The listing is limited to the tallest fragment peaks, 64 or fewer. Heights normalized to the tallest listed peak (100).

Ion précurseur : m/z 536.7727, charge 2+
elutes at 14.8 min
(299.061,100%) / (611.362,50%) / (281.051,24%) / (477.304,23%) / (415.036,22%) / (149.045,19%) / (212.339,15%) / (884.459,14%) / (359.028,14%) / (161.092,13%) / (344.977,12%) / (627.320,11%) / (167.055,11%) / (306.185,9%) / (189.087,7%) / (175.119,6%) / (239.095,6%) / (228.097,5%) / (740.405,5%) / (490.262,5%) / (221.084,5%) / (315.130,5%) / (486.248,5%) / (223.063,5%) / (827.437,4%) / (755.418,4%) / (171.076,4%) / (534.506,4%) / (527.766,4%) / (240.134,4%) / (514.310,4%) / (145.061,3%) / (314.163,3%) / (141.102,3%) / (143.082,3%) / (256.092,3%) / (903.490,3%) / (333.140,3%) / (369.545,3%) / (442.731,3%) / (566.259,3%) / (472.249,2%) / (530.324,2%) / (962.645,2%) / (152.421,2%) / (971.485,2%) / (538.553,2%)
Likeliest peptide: TSGSEPPNKR (99%)
Mods: none
Elemental formula: C43H73N15O17
Calculated mass: 1071.5309 Da
Error: -0.0 ppm
Explained intensity: 31%
Bonds covered: 7 of 9
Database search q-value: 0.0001
Protein's organism: Mus musculus
Observed mass: 1071.531 Da
Ion assignments: 611.362 [y5] | 884.459 [y8] | 161.092 [a2] | 306.185 [y5++] | 189.087 [b2] | 175.119 [y1] | 228.097 [b3-H2O] | 740.405 [y6] | 315.130 [b4-H2O] | 486.248 [y9++] | 827.437 [y7] | 171.076 [b2-H2O] | 527.766 [p-H2O++] | 514.310 [y4] | 333.140 [b4] | 442.731 [y8++] | 971.485 [y9]

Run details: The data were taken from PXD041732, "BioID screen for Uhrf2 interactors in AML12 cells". The sample material stems from Mus musculus. The study asks which proteins interact with the ubiquitin ligase Uhrf2 in hepatocytes, since Uhrf2 regulates liver regeneration. AML12 cells with doxycycline-inducible Uhrf2-BioID were biotin-labelled, some also treated with the proteasome inhibitor MG-132, and biotinylated proteins were pulled down with streptavidin for mass spectrometry. Sample details: strain: AML12; material: hepatocyte cell line cells; genotype: doxycycline-inducible Uhrf2-BioID; treatment: doxycycline + MG-132; dose: doxycycline 10 ug/ml, MG-132 5 uM; medium: DMEM, 10% FBS, 1% penicillin/streptomycin, 50 uM biotin; extract: streptavidin pull-down of biotinylated proteins. The digestion used trypsin. Instrument = Q Exactive HF.